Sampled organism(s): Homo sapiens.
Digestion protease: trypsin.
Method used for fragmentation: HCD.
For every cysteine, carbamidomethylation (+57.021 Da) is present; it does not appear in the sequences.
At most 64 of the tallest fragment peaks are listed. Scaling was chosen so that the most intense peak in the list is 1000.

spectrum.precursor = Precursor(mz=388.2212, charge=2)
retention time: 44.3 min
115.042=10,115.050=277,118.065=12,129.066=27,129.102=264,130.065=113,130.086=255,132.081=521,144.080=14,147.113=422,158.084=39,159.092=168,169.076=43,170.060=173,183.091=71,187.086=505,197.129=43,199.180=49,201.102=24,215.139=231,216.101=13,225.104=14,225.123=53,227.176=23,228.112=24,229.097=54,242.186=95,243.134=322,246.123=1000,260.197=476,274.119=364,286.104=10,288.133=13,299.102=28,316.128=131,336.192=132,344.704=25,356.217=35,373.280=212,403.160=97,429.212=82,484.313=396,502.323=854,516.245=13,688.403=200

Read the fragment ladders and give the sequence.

The precursor m/z of 388.2212 at charge 2+ translates to a neutral mass of 774.428 Da.

y series read C-terminus first; origin at water plus a proton (19.018):
y1 147.113: +128.095 = K
y2 260.197: +113.084 = L/I
y3 373.280: +113.083 = L/I
y4 502.323: +129.043 = E
y5 688.403: +186.080 = W
From the last y ion up to MH+: 87.03 = S

With a proton (1.007) as the starting point, the b ladder from the N-terminus reads:
b2 274.119: +273.112 = maybe C(+57.02) + L/I, or S + W; order not shown
b3 403.160: +129.041 = E
b4 516.245: +113.085 = L/I
From the final b ion to the whole peptide (MH+ minus water): 241.18 = maybe K + L/I; order not shown

The matching sequence is SWELLK, which has a calculated mass of 774.428 Da. Caveat: nothing in these steps tells L from I.

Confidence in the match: secure
Ion assignments:
y1-18	129.102
y1-17	130.086
y1	147.113
W immonium	159.092
internal LL-28	199.180
internal EL-28	215.139
internal EL-18	225.123
internal LL	227.176
y2-18	242.186
internal EL	243.134
a2	246.123
y2	260.197
b2	274.119
internal WE-28	288.133
internal WE	316.128
y5-17^2	336.192
y5^2	344.704
internal ELL	356.217
y3	373.280
b3	403.160
internal WEL	429.212
y4-18	484.313
y4	502.323
b4	516.245
y5	688.403